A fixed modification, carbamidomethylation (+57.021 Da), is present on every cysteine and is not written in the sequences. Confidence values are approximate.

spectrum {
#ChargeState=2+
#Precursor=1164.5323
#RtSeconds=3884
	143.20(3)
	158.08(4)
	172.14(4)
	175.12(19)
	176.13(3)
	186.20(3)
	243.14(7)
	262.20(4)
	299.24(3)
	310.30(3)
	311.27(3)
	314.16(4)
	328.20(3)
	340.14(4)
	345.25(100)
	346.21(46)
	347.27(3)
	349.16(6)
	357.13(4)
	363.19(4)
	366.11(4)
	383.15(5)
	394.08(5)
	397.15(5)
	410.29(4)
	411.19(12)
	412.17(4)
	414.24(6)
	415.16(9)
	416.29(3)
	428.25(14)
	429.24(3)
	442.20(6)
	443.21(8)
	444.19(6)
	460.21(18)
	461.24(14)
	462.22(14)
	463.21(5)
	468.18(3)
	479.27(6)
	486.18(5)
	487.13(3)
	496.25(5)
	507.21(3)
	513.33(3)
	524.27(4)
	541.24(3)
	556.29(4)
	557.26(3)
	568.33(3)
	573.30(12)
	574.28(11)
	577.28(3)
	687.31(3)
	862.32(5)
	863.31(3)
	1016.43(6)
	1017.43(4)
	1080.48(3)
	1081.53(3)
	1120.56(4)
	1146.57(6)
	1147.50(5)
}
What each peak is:
158.08  y1-NH3
172.14  b2
175.12  y1
243.14  b3
262.20  y2
340.14  b4-NH3
349.16  y3
357.13  b4
410.29  b5-H2O
411.19  b5-NH3
412.17  b5-NH3 iso1
428.25  b5
429.24  b5 iso1
462.22  y4
463.21  y4 iso1
513.33  a6
524.27  b6-NH3
541.24  b6
577.28  y5
687.31  b7-NH3
862.32  y8
863.31  y8 iso1
1080.48  y10
Proposed sequence: NGANAIYSGASEIAM[Oxidation]GNNDLSSR 99%
Molecular formula: C93H150N30O38S; Precursor error: +2.3 ppm; Backbone bonds with an ion: 12 of 22; Precursor neutral mass: 2327.050 Da

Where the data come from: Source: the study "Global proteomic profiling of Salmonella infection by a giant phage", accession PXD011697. The sample under study is from Salmonella phage SPN3US. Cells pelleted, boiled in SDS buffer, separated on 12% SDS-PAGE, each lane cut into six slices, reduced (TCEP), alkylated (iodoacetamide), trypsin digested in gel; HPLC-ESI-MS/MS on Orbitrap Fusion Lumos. Digestion enzyme: trypsin. Spectra from Orbitrap Fusion Lumos. MS2 resolution: low (0.5 m/z tolerance).